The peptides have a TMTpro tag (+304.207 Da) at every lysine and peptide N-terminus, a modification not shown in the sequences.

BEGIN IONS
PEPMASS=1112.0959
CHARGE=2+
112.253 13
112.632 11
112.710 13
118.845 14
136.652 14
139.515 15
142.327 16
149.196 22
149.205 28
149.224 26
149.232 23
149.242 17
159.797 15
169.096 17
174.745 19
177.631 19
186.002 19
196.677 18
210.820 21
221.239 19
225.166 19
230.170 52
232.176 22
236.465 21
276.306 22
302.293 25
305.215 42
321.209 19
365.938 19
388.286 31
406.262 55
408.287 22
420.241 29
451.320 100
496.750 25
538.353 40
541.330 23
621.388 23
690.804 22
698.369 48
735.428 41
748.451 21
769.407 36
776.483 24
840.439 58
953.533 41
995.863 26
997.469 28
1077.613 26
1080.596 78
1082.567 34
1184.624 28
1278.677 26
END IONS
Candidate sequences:
1. TYEAALETIQNM[+15.9949]SK (prob. 99%)
Calculated monoisotopic mass: 2222.1750 Da
Mass error: +1.0 ppm
Taxon: Mus musculus
Neutral mass: 2222.177 Da
Stretches of unproven order: Y2-E3, T8-M12
Labelled peaks: {"451.320": "y1", "840.439": "b5", "406.262": "b1", "698.369": "b3", "305.215": "whole tag", "953.533": "b6", "735.428": "y4-CH4SO", "538.353": "y2", "769.407": "b4", "1082.567": "b7", "541.330": "a2", "621.388": "y3-CH4SO"}

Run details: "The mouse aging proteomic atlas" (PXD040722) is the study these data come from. Taxonomy: Mus musculus. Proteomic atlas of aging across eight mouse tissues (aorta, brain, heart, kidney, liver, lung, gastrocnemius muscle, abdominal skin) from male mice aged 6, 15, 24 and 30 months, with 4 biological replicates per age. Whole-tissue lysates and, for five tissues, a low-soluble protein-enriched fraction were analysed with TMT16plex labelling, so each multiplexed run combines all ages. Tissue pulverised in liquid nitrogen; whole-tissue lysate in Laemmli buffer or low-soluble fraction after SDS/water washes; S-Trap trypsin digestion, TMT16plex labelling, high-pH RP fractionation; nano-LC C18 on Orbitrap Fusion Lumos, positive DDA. Experimental condition: strain: C57BL/6J; genotype: wild type; mixed in run: ages 6, 15, 24 and 30 months. Peptides were produced with trypsin as the protease. Measurements were performed with Orbitrap Fusion Lumos as the instrument.